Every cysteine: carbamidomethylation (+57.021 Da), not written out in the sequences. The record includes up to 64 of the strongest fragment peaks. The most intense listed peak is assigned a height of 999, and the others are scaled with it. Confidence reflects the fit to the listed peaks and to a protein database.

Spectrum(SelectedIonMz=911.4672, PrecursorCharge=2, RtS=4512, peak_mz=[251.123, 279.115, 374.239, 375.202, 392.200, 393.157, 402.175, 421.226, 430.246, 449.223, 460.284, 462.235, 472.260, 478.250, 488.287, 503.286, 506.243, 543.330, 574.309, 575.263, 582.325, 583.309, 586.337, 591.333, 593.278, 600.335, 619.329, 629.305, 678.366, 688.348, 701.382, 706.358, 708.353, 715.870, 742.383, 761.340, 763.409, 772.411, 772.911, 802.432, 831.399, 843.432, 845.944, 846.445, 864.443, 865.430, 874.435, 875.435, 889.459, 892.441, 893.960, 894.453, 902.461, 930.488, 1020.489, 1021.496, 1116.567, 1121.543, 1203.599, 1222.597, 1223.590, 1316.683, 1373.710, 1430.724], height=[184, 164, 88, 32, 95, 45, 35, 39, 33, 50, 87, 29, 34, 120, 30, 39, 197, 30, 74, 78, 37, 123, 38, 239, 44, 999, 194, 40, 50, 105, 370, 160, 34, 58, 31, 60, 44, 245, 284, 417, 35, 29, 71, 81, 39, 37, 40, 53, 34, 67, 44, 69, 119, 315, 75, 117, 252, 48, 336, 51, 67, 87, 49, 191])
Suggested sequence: MFIGGLSWQTTPENLK
Estimated confidence: almost certain, 99%
Modified residues: none
Formula: C83H128N20O24S
Mass error: +3.7 ppm
Share of listed intensity explained: 85%
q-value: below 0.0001
Neutral mass: 1820.920 Da
Peak assignments:
ion	m/z
a2	251.12
b2	279.12
y3	374.24
internal-FIGG	375.20
b3	392.20
internal-SWQ	402.18
a4	421.23
b4	449.22
a5	478.25
y4	503.29
b5	506.24
y5-H2O	582.33
y5-NH3	583.31
a6	591.33
y5	600.34
b6	619.33
a7	678.37
b7-H2O	688.35
y6	701.38
b7	706.36
y13^2	715.87
y14-H2O^2	763.41
y14^2	772.41
y14^2 isotope	772.91
y7	802.43
y15^2	845.94
y15^2 isotope	846.45
a8	864.44
b8-H2O	874.44
b8	892.44
parent-H2O^2	902.46
y8	930.49
b9	1020.49
y9	1116.57
b10	1121.54
y10	1203.60
b11	1222.60
b11 isotope	1223.59
y11	1316.68
y12	1373.71
y13	1430.72

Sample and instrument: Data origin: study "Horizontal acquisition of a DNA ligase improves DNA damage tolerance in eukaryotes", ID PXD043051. The sample material stems from Adineta vaga. Sample details: material: whole animal soluble protein extract. Protease for the digest: trypsin. The instrument used was timsTOF Pro.